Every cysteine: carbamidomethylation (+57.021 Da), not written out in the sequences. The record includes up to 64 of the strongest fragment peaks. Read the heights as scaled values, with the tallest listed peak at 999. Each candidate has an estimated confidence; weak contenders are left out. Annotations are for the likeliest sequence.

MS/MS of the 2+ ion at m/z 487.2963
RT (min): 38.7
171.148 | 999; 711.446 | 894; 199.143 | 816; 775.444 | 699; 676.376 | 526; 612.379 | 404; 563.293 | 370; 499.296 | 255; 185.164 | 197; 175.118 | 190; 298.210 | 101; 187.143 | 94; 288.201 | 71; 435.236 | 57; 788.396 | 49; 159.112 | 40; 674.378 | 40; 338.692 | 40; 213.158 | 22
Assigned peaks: 175.12 [y1 +R]; 288.20 [y2 +L]; 435.24 [y3 +M(+15.99)]; 563.29 [y4 +Q]; 676.38 [y5 +L]; 338.69 [y5^2]; 775.44 [y6 +V]; 199.14 [b2 +VV]; 298.21 [b3 +V]; 499.30 [y4-CH4SO]; 612.38 [y5-CH4SO]; 711.45 [y6-CH4SO]; 171.15 [a2]; 185.16 [int(VL-CO)]; 213.16 [int(VL)]
Proposed peptide: VVVLQM(+15.99)LR (prob. 0.99)
Theoretical neutral mass: 972.5790 Da
Share of listed intensity explained: 96%
Backbone bonds with an ion: 6 of 7
Measured neutral mass: 972.578 Da
Order not shown by the fragments: none

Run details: Cleaved with trypsin. The instrument was Q Exactive.